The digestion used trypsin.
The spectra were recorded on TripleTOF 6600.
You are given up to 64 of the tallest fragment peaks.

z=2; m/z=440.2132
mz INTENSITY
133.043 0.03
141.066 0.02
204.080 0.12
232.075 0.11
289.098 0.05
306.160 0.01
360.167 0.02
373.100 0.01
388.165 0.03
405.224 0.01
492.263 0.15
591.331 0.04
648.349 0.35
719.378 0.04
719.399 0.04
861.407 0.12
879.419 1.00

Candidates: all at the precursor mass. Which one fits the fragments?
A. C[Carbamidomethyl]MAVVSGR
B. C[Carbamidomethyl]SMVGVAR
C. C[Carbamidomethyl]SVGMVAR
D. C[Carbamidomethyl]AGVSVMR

Answer: D

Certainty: 0.99
Interpreted peaks: 133.043 -> a1 | 204.080 -> a2 | 232.075 -> b2 | 289.098 -> b3 | 306.160 -> y2 | 360.167 -> a4 | 388.165 -> b4 | 405.224 -> y3 | 492.263 -> y4 | 591.331 -> y5 | 648.349 -> y6 | 719.378 -> y7 | 879.419 -> precursor